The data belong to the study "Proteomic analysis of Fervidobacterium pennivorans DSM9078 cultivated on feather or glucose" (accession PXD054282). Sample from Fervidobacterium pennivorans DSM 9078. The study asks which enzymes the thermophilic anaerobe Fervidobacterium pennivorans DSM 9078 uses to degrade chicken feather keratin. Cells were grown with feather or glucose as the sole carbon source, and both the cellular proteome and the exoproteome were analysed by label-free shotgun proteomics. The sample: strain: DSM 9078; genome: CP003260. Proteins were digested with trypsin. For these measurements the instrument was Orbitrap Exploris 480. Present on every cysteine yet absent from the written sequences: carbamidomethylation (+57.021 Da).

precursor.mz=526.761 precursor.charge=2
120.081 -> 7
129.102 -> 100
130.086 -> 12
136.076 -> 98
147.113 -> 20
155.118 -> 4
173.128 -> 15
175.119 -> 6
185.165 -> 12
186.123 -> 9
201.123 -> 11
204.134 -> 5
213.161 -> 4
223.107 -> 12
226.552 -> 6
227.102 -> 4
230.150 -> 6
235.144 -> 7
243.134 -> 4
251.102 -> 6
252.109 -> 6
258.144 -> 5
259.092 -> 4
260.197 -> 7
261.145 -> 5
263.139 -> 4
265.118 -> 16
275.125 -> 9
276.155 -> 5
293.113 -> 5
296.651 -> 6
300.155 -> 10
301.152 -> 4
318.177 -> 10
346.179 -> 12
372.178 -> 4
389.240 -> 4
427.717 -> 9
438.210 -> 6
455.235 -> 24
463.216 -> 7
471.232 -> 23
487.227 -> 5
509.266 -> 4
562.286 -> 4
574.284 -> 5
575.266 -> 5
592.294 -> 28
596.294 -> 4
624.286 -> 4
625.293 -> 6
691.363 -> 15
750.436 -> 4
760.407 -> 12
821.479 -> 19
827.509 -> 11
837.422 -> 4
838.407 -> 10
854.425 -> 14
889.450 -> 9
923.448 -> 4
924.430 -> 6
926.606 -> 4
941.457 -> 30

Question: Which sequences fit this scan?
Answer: YEEELIEK, confident, 99%

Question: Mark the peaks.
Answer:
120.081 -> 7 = ?
129.102 -> 100 = y1-H2O
130.086 -> 12 = y1-NH3
136.076 -> 98 = Y immonium
147.113 -> 20 = y1
155.118 -> 4 = ?
173.128 -> 15 = ?
175.119 -> 6 = ?
185.165 -> 12 = ?
186.123 -> 9 = ?
201.123 -> 11 = ?
204.134 -> 5 = ?
213.161 -> 4 = ?
223.107 -> 12 = ?
226.552 -> 6 = ?
227.102 -> 4 = ?
230.150 -> 6 = ?
235.144 -> 7 = ?
243.134 -> 4 = ?
251.102 -> 6 = ?
252.109 -> 6 = ?
258.144 -> 5 = y2-H2O
259.092 -> 4 = ?
260.197 -> 7 = ?
261.145 -> 5 = ?
263.139 -> 4 = ?
265.118 -> 16 = a2
275.125 -> 9 = ?
276.155 -> 5 = y2
293.113 -> 5 = b2
296.651 -> 6 = ?
300.155 -> 10 = ?
301.152 -> 4 = ?
318.177 -> 10 = ?
346.179 -> 12 = ?
372.178 -> 4 = int. EEL
389.240 -> 4 = y3
427.717 -> 9 = ?
438.210 -> 6 = ?
455.235 -> 24 = ?
463.216 -> 7 = ?
471.232 -> 23 = ?
487.227 -> 5 = ?
509.266 -> 4 = ?
562.286 -> 4 = ?
574.284 -> 5 = ?
575.266 -> 5 = ?
592.294 -> 28 = ?
596.294 -> 4 = ?
624.286 -> 4 = ?
625.293 -> 6 = ?
691.363 -> 15 = ?
750.436 -> 4 = ?
760.407 -> 12 = y6
821.479 -> 19 = ?
827.509 -> 11 = ?
837.422 -> 4 = ?
838.407 -> 10 = ?
854.425 -> 14 = ?
889.450 -> 9 = y7
923.448 -> 4 = ?
924.430 -> 6 = ?
926.606 -> 4 = ?
941.457 -> 30 = ?

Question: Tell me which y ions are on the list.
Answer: y1, y2, y3, y6 and y7.

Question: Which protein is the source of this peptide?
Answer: Dephospho-CoA kinase (coaE, H9UDI6), residues 131 to 138.

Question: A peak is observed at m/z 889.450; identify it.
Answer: Peak at m/z 889.450, assigned y7: the last 7 residues (EEELIEK), charge 1+.

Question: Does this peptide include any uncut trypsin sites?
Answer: Zero missed sites.